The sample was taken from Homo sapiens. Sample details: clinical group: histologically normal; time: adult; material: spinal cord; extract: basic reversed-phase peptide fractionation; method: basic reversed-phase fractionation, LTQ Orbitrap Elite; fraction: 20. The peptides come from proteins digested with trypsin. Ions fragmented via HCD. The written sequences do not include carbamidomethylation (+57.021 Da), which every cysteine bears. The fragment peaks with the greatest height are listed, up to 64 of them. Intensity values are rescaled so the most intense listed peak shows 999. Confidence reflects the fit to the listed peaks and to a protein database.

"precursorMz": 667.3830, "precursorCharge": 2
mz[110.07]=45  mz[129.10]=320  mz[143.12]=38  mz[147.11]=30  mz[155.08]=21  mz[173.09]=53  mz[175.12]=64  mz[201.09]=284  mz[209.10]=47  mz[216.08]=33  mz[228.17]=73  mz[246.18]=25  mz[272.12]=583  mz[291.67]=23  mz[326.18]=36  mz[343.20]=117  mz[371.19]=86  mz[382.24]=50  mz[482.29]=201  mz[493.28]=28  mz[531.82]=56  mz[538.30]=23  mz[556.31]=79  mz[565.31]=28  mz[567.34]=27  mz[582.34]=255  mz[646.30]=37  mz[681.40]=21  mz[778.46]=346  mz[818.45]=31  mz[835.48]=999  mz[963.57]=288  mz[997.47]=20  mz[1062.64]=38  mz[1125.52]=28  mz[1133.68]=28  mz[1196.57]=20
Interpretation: AEAVKGPVPAAPAR
Probability: 0.99
Lower-ranked matches: none
Modified residues: none; Monoisotopic mass: 1332.7514 Da; Backbone bonds with an ion: 8 of 13; Observed mass: 1332.751 Da; Residues whose order the peaks leave open: A1-E2, P9-A13
Annotated peaks:
mz[110.07]=45(?)  mz[129.10]=320(?)  mz[143.12]=38(?)  mz[147.11]=30(?)  mz[155.08]=21(int GP)  mz[173.09]=53(a2)  mz[175.12]=64(y1)  mz[201.09]=284(b2)  mz[209.10]=47(?)  mz[216.08]=33(?)  mz[228.17]=73(int VK)  mz[246.18]=25(?)  mz[272.12]=583(b3)  mz[291.67]=23(?)  mz[326.18]=36(y3-NH3)  mz[343.20]=117(a4)  mz[371.19]=86(b4)  mz[382.24]=50(int VKGP)  mz[482.29]=201(y10²⁺)  mz[493.28]=28(?)  mz[531.82]=56(y11²⁺)  mz[538.30]=23(b6-H2O)  mz[556.31]=79(b6)  mz[565.31]=28(y6-NH3)  mz[567.34]=27(y12²⁺)  mz[582.34]=255(y6)  mz[646.30]=37(?)  mz[681.40]=21(y7)  mz[778.46]=346(y8)  mz[818.45]=31(y9-NH3)  mz[835.48]=999(y9)  mz[963.57]=288(y10)  mz[997.47]=20(?)  mz[1062.64]=38(y11)  mz[1125.52]=28(?)  mz[1133.68]=28(y12)  mz[1196.57]=20(?)